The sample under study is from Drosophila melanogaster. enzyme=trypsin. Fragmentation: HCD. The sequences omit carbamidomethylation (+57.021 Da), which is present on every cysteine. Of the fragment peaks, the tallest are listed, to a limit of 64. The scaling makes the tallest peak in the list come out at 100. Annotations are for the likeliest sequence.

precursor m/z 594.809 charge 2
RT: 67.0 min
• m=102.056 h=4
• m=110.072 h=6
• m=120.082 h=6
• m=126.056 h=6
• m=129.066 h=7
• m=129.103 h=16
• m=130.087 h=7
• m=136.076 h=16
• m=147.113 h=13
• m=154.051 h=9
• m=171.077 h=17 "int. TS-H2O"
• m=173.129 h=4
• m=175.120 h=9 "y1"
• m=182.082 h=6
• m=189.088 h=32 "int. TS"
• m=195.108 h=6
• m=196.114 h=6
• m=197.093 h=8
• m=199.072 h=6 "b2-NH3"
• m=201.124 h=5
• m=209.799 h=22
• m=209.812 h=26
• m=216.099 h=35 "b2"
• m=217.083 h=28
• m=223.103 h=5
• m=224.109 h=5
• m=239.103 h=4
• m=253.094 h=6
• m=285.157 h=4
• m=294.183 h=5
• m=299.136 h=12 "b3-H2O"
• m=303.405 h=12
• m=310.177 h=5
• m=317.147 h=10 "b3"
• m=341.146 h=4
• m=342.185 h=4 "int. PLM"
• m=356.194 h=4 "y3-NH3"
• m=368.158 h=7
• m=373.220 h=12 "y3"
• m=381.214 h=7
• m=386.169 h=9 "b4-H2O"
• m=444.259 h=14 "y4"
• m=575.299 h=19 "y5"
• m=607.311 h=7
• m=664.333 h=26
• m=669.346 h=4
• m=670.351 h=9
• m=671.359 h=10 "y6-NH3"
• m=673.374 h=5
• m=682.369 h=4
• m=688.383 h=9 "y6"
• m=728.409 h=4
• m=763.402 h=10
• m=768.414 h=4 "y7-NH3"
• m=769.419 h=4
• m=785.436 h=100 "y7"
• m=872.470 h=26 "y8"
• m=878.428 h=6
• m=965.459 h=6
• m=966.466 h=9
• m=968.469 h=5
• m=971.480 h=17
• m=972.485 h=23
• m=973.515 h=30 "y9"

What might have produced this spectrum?
TNTSPLMAPTR (almost certain)